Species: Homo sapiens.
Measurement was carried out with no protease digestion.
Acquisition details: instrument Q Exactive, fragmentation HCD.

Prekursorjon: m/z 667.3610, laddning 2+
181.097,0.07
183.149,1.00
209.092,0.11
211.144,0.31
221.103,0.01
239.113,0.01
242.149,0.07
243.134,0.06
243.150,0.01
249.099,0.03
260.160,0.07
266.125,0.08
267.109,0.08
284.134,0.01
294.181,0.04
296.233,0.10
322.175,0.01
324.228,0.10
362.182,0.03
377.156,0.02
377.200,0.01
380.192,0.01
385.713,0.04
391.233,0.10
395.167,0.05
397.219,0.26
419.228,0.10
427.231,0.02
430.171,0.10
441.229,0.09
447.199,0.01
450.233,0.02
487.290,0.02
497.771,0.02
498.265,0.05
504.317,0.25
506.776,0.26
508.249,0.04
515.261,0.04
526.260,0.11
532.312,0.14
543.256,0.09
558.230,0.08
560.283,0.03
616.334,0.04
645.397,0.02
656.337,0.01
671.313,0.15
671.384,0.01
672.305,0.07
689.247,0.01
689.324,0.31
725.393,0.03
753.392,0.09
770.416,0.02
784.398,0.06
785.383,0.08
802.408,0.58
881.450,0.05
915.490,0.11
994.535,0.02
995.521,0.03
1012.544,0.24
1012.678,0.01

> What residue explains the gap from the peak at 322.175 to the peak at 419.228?
Subtraction gives 97.053, which matches the residue mass of proline (P) (97.053).

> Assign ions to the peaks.
- y2, 260.160
- y3, 397.219
- y4, 526.260
- y5, 689.324
- y6, 802.408
- y7, 915.490
- y8, 1012.544
- y8++, 506.776
- b2, 209.092
- b3, 322.175
- b4, 419.228
- b5, 532.312
- b6, 645.397
- y2-H2O, 242.149
- y2-NH3, 243.134
- y3-NH3, 380.192
- y4-H2O, 508.249
- y5-H2O, 671.313
- y6-H2O, 784.398
- y6-NH3, 785.383
- y8-H2O, 994.535
- y8-NH3, 995.521
- y8-H2O++, 497.771
- y8-NH3++, 498.265
- a2, 181.097
- a3, 294.181
- a4, 391.233
- a5, 504.317
- internal PI-CO, 183.149
- internal PI, 211.144
- internal EH-CO, 239.113
- internal EH-H2O, 249.099
- internal HQ, 266.125
- internal EH, 267.109
- internal IPI, 324.228
- internal EHQ-H2O, 377.156
- internal EHQ, 395.167
- internal YEH, 430.171
- internal PILY, 487.290
- internal LYEH, 543.256
- internal YEHQ, 558.230
- internal PILYE, 616.334
- internal PILYEH, 753.392

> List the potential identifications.
(-17.03)-QPIPILYEHQL
P(correct): 99%
Not ruled out: -

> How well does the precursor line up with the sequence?
Expected m/z 667.3612; deviation -0.3 ppm.

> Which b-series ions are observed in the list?
b2, b3, b4, b5 and b6.

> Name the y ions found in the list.
y2, y3, y4, y5, y6, y7 and y8.

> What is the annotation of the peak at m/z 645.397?
The ion at m/z 645.397 is b6, corresponding to the first 6 residues (QPIPIL), charge 1+.